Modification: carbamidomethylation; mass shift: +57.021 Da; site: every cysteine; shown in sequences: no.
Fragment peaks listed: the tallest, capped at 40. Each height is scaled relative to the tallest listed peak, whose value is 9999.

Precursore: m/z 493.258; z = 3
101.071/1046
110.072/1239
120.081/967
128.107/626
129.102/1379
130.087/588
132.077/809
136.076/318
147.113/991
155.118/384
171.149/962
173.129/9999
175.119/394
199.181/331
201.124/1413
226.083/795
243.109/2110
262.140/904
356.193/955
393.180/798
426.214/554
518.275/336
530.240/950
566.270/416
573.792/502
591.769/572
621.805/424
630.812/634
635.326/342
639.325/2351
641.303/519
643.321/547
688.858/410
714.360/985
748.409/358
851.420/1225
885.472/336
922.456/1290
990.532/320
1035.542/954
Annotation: y1 at 147.11; y2 at 262.14; y3 at 393.18; y4 at 530.24; y5 at 643.32; y6 at 714.36; y7 at 851.42; y7 2+ at 426.21; y8 at 922.46; y9 at 1035.54; y9 2+ at 518.28; y11 2+ at 639.33; y12 2+ at 688.86; b2 at 201.12; y1-H2O at 129.10; y1-NH3 at 130.09; y10-NH3 2+ at 573.79; y11-NH3 2+ at 630.81; a2 at 173.13; int(NQ) at 243.11; int(NQL) at 356.19; imm Q at 101.07; imm H at 110.07
Candidates, best first: {"TVNQLAHALHMDK": "high"}
PTMs: none
Chemical formula: C63H104N20O19S
Bond coverage: 11 of 12
Precursor neutral mass: 1476.752 Da
Order not shown by the fragments: N3-Q4

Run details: Sample source (organism): Homo sapiens. Recorded for this sample: material: kidney tissue; method: LC-MS/MS, Q Exactive HF. Proteolytic enzyme: trypsin. How were the ions fragmented? By HCD.